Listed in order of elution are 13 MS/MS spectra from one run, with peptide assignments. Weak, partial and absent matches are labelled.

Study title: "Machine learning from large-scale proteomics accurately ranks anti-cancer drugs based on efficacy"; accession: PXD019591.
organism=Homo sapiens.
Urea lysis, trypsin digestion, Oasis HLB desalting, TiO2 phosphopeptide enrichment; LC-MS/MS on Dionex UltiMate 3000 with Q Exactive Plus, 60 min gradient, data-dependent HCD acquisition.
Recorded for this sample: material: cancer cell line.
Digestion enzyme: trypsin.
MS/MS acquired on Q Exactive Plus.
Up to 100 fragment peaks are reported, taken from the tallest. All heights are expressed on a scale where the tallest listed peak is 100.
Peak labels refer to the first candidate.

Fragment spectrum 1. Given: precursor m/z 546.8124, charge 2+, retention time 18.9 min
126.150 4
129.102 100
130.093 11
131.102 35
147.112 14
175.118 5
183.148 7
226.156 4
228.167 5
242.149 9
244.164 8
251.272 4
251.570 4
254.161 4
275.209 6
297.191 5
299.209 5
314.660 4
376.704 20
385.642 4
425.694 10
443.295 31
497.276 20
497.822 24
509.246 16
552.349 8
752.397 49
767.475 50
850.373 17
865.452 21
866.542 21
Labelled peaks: no assignments
Proposed peptide: no reliable match
Measured neutral mass: 1091.610 Da

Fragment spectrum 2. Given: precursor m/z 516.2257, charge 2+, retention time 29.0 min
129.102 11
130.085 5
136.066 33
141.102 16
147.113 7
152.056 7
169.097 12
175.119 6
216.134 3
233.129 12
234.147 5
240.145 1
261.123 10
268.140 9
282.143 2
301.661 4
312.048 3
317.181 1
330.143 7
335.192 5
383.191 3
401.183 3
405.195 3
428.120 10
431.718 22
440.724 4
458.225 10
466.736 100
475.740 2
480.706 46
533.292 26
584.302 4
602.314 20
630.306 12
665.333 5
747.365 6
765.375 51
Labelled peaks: y_1 147.113; y_2 234.147; y_3 335.192; y_5 533.292; y_8++ 480.706; b_2 169.097; y_1-H2O 129.102; y_1-NH3 130.085; y_2-H2O 216.134; y_3-H2O 317.181; y_6-H3PO4 602.314; y_6-H3PO4++ 301.661; y_7-H3PO4 765.375; y_7-H3PO4++ 383.191; y_8-H3PO4++ 431.718; b_4-H3PO4 401.183; a_2 141.102; internal PY-CO 233.129; internal PY 261.123; internal PYS(ph) 428.120
Proposed peptide: APYS(ph)PTTSK
Posterior probability: 99%
Formula: C42H67N10O18P
Theoretical neutral mass: 1030.4372 Da
Precursor error: -0.4 ppm
Intensity explained: 56%
Species: Homo sapiens
Measured neutral mass: 1030.437 Da

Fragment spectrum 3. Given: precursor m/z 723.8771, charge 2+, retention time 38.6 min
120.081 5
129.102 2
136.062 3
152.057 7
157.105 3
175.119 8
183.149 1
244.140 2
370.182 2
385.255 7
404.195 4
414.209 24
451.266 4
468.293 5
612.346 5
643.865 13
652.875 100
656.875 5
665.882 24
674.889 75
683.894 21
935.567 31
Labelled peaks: y_1 175.119; y_4 468.293; y_6 612.346; y_9 935.567; b_2 244.140; y_4-NH3 451.266; b_4-H3PO4 414.209; p-H3PO4++ 674.889
Proposed peptide: RSTS(ph)PIIGSPPVR
Posterior probability: 85%
Formula: C59H104N19O21P
Theoretical neutral mass: 1445.7392 Da
Precursor error: +0.3 ppm
Intensity explained: 44%
Species: Homo sapiens
Measured neutral mass: 1445.740 Da

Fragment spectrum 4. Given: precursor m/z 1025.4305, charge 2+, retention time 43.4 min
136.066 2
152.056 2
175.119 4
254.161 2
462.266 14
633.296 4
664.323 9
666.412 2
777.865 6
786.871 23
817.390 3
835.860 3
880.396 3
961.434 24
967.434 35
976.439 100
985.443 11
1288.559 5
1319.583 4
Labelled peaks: y_1 175.119; y_4 462.266; y_6 664.323; y_8 880.396; y_9 967.434; y_14++ 835.860; b_5 633.296; y_12-H3PO4 1319.583; y_14-H3PO4++ 786.871; b_8-H3PO4 985.443; b_11-H3PO4 1288.559; p-H3PO4++ 976.439; internal PR 254.161
Proposed peptide: YSEPRPWS(ph)STDSDSSLR
Posterior probability: 80%
Close rivals: YSEPRPWSS(ph)TDSDSSLR, 5%
Species: Homo sapiens
Measured neutral mass: 2048.846 Da

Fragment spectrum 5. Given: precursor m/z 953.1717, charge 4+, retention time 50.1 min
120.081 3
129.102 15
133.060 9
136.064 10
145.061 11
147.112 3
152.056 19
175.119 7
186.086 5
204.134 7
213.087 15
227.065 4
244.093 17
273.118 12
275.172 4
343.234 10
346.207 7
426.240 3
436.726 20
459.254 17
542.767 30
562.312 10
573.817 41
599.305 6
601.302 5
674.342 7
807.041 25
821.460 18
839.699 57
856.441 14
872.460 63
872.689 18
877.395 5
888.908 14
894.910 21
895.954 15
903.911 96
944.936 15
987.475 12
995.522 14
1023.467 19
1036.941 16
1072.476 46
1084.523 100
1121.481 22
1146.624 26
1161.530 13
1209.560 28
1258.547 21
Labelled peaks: y_1 147.112; y_2 204.134; y_3 275.172; y_5 459.254; y_7 674.342; y_9++ 436.726; y_10 987.475; y_11 1084.523; y_11++ 542.767; y_12++ 599.305; y_1-H2O 129.102; b_18-H3PO4++ 1036.941; internal SGQ 273.118
Proposed peptide: KYTLENKEEGS(ph)LS(ph)DTEADAVSGQLPDPTTNPSAGK
Posterior probability: 10%
Close rivals: KY(ph)TLENKEEGS(ph)LSDTEADAVSGQLPDPTTNPSAGK, 10%; KYT(ph)LENKEEGS(ph)LSDTEADAVSGQLPDPTTNPSAGK, 10%; KY(ph)TLENKEEGSLS(ph)DTEADAVSGQLPDPTTNPSAGK, 10%
Measured neutral mass: 3808.658 Da

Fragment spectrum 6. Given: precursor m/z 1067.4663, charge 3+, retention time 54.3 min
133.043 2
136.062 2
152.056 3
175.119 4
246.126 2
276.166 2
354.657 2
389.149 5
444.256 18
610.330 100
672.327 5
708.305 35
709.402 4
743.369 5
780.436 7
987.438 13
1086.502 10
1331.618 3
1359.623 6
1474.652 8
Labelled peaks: y_1 175.119; y_2 276.166; y_4 444.256; y_6 708.305; y_6++ 354.657; b_6 672.327; b_7 743.369; b_9 987.438; b_10 1086.502; b_12 1359.623; b_13 1474.652; y_6-H3PO4 610.330; y_7-H3PO4 709.402; y_8-H3PO4 780.436; a_12 1331.618; internal C(cam)ID 389.149; imm C(cam) 133.043
Proposed peptide: GREETVAEDVC(cam)IDLTC(cam)DSGSQAVPS(ph)PATR
Posterior probability: 90%
Formula: C125H207N38O54PS2
Theoretical neutral mass: 3199.3799 Da
Precursor error: -0.9 ppm
Intensity explained: 98%
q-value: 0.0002
Species: Homo sapiens
Measured neutral mass: 3199.377 Da

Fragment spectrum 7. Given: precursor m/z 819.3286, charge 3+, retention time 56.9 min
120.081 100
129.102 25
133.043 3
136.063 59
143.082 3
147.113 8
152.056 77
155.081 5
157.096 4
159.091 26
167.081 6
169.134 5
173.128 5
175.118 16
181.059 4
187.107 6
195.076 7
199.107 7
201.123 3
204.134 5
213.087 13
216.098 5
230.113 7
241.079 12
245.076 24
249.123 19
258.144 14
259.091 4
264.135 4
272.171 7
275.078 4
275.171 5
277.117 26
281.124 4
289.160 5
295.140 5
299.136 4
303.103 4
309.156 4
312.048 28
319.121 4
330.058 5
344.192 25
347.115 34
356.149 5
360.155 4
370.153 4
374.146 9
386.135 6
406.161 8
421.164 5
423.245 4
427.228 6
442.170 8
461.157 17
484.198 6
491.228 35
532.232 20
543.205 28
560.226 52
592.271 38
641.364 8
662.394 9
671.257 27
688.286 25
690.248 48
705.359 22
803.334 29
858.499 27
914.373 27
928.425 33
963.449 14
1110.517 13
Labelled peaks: y_1 147.113; y_2 275.171; y_3 442.170; y_5 690.248; y_6 803.334; b_2 347.115; b_3 461.157; b_4 560.226; b_5 688.286; y_1-H2O 129.102; y_2-NH3 258.144; y_3-H3PO4 344.192; y_4-H3PO4 491.228; y_5-H3PO4 592.271; y_6-H3PO4 705.359; y_7-H2O 914.373; y_8-H3PO4 963.449; y_9-H3PO4 1110.517; b_4-NH3 543.205; b_5-NH3 671.257; a_2 319.121; a_4 532.232; internal QS 216.098; internal TQ 230.113; internal EE-H2O 241.079; internal DE 245.076; internal EF-CO 249.123; internal EE 259.091; internal C(cam)N 275.078; internal EF 277.117; internal C(cam)NV 374.146; internal EFE 406.161; imm F 120.081; imm C(cam) 133.043; imm W 159.091
Proposed peptide: WC(cam)NVQSTQDEFEELTM(ox)S(ph)QK
Posterior probability: 99%
Formula: C99H151N26O41PS2
Theoretical neutral mass: 2454.9709 Da
Precursor error: -2.8 ppm
Intensity explained: 65%
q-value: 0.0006
Species: Homo sapiens
Measured neutral mass: 2454.964 Da

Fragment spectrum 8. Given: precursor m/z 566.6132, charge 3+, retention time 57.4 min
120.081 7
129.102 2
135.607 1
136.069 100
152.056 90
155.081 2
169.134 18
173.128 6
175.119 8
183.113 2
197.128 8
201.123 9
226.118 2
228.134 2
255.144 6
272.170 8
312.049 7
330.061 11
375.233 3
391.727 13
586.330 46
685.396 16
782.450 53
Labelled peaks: y_1 175.119; y_2 272.170; y_5 586.330; y_6 685.396; y_7 782.450; y_7++ 391.727; b_2 228.134; y_2-NH3 255.144
Proposed peptide: NLSGST(ph)LYPVSNIPR
Posterior probability: 30%
Close rivals: NLS(ph)GSTLYPVSNIPR, 30%; NLSGS(ph)TLYPVSNIPR, 20%; NLSGSTLY(ph)PVSNIPR, 5%
Species: Homo sapiens
Measured neutral mass: 1696.818 Da

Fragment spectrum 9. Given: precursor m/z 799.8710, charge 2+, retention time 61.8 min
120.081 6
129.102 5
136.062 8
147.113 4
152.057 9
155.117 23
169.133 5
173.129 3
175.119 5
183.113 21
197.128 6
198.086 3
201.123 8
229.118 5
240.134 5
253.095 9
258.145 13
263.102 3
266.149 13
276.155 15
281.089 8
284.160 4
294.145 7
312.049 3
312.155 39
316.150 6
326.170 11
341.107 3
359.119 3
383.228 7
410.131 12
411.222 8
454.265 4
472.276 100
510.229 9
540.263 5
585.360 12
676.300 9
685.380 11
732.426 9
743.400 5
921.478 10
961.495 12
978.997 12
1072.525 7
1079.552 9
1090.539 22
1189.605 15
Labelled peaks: y_1 147.113; y_2 276.155; y_4 472.276; y_5 585.360; y_6 732.426; y_8 961.495; y_9 1090.539; y_10 1189.605; b_2 281.089; b_3 410.131; y_1-H2O 129.102; y_2-H2O 258.145; y_4-H2O 454.265; y_9-H2O 1072.525; b_2-H3PO4 183.113; b_3-H3PO4 312.155; b_4-H3PO4 411.222; b_5-H3PO4 540.263; a_2 253.095; internal PV-CO 169.133; internal PV 197.128; internal EV-CO 201.123; internal EV 229.118; internal DF 263.102; internal PVE 326.170; internal END-H2O 341.107; internal END 359.119; imm F 120.081
Proposed peptide: S(ph)IEVENDFLPVEK
Posterior probability: 99%
Formula: C68H108N15O27P
Theoretical neutral mass: 1597.7277 Da
Precursor error: -0.1 ppm
Intensity explained: 70%
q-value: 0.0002
Species: Homo sapiens
Measured neutral mass: 1597.727 Da

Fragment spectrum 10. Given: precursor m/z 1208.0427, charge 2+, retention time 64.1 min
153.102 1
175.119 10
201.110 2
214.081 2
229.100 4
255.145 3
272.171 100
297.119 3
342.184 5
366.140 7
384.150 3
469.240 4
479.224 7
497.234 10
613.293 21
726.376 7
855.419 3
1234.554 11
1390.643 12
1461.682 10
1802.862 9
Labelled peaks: y_1 175.119; y_2 272.171; y_5 613.293; y_6 726.376; y_7 855.419; y_10 1234.554; y_12 1390.643; y_13 1461.682; y_16 1802.862; y_2-NH3 255.145; internal PM 229.100; internal PML 342.184
Proposed peptide: LSSSGT(ph)PMLAGVSEYELPEDPR
Posterior probability: 30%
Close rivals: LSSS(ph)GTPMLAGVSEYELPEDPR, 20%; LS(ph)SSGTPMLAGVSEYELPEDPR, 20%; LSS(ph)SGTPMLAGVSEYELPEDPR, 20%
Species: Homo sapiens
Measured neutral mass: 2414.071 Da

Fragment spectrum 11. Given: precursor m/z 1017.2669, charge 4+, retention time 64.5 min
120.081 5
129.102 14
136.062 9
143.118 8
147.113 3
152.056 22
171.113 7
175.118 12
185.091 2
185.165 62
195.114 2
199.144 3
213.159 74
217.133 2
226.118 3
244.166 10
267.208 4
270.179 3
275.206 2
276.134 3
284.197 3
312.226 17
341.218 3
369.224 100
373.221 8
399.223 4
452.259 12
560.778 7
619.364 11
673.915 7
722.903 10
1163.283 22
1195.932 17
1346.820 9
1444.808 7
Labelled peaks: y_1 175.118; y_3 369.224; y_12 1444.808; y_12++ 722.903; b_2 213.159; b_3 312.226; y_4-H3PO4 452.259; y_12-H3PO4 1346.820; y_12-H3PO4++ 673.915; a_2 185.165; internal VA-CO 143.118; internal VA 171.113; internal PP 195.114; internal VV 199.144; internal VVA 270.179; internal PFK 373.221; imm F 120.081
Proposed peptide: IVVAGNNEDVSFSRPADLDLIQST(ph)PFKPLALKT(ph)PPR
Posterior probability: 25%
Close rivals: IVVAGNNEDVS(ph)FSRPADLDLIQSTPFKPLALKT(ph)PPR, 15%; IVVAGNNEDVSFS(ph)RPADLDLIQSTPFKPLALKT(ph)PPR, 15%; IVVAGNNEDVSFSRPADLDLIQS(ph)TPFKPLALKT(ph)PPR, 5%
Measured neutral mass: 4065.038 Da

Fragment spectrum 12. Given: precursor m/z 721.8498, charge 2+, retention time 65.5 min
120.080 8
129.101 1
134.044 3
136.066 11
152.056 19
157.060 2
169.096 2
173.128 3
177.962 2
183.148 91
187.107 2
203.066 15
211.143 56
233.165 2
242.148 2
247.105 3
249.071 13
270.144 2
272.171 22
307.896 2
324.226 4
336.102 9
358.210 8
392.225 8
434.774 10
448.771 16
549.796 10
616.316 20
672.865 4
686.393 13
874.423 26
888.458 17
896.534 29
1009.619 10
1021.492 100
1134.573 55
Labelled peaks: y_1 134.044; y_2 249.071; y_3 336.102; b_2 211.143; b_3 324.226; y_8-H3PO4 874.423; y_9-H3PO4 1021.492; y_10-H3PO4 1134.573; y_11-H3PO4++ 616.316; b_8-H3PO4 896.534; b_8-H3PO4++ 448.771; b_9-H3PO4 1009.619; a_2 183.148; p-H3PO4++ 672.865; internal SD 203.066; internal PIF 358.210; imm F 120.080
Proposed peptide: LPIFSRLS(ph)ISDD
Posterior probability: 60%
Close rivals: LPIFS(ph)RLSISDD, 35%
Measured neutral mass: 1441.685 Da

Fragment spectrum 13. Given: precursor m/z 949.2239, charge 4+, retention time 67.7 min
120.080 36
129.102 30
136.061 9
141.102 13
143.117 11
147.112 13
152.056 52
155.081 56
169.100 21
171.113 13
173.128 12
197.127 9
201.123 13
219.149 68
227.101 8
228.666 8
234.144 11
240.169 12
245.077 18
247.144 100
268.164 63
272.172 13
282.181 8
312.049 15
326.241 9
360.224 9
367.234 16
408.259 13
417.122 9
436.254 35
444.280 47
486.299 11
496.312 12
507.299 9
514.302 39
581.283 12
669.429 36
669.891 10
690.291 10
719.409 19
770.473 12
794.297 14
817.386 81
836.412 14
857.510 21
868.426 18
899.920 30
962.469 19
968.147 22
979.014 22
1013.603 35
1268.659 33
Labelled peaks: y_1 147.112; y_2 234.144; y_4 444.280; y_6 669.429; y_7 770.473; y_8 857.510; y_10 1013.603; y_10++ 507.299; y_13++ 669.891; y_18++ 979.014; b_2 247.144; b_3 360.224; b_5 514.302; y_1-H2O 129.102; a_2 219.149; internal IPG 268.164; internal LPA 282.181; internal PGLPA 436.254; imm F 120.080
Proposed peptide: VFIPGLPAPS(ph)LTMSNTMPRPST(ph)PLDGVSTPKPLSK
Posterior probability: 20%
Close rivals: VFIPGLPAPSLTMS(ph)NTMPRPST(ph)PLDGVSTPKPLSK, 20%; VFIPGLPAPSLT(ph)MSNTMPRPST(ph)PLDGVSTPKPLSK, 10%; VFIPGLPAPS(ph)LTMSNTMPRPS(ph)TPLDGVSTPKPLSK, 10%
Measured neutral mass: 3792.866 Da